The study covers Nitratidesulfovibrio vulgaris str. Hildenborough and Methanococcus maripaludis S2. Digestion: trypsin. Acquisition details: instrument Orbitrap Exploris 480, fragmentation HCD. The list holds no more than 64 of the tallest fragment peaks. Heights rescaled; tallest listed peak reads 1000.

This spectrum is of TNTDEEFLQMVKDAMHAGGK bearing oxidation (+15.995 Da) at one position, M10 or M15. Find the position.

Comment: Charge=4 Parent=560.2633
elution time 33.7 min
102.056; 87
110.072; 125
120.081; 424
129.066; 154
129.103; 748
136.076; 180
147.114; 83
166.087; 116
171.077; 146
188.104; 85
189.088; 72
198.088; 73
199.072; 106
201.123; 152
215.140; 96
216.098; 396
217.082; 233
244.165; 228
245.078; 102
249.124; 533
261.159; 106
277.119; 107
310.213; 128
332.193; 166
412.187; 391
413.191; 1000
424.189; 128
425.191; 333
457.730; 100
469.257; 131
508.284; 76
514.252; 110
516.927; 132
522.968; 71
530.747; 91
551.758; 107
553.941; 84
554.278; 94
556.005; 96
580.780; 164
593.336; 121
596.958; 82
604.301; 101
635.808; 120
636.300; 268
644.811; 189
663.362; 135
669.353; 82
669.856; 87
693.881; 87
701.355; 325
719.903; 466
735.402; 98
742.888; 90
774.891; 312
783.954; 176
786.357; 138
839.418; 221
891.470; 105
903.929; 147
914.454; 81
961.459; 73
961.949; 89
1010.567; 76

The modification must be on M10, not on M15, to fit y9^2 at 457.730, y8 at 786.357 and y9 at 914.454. The modified residue is M10: TNTDEEFLQM[+15.9949]VKDAMHAGGK.

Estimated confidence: 0.99
Ion assignments: {"y1": 147.114, "y3": 261.159, "y4": 332.193, "y5": 469.257, "y8": 786.357, "y9": 914.454, "y9^2": 457.730, "y11^2": 580.780, "y12^2": 644.811, "y13^2": 701.355, "y14^2": 774.891, "y14^3": 516.927, "y15^2": 839.418, "y16^2": 903.929, "y17^2": 961.459, "b2": 216.098, "y1-H2O": 129.103, "y12-H2O^2": 635.808, "y12-NH3^2": 636.300, "y13-CH4SO^2": 669.353, "y14-CH4SO^2": 742.888, "b2-H2O": 198.088, "b2-NH3": 199.072, "a2": 188.104, "prec-NH3^4": 556.005, "immonium E": 102.056, "immonium H": 110.072, "immonium F": 120.081, "y13-CH4SO^2+i": 669.856}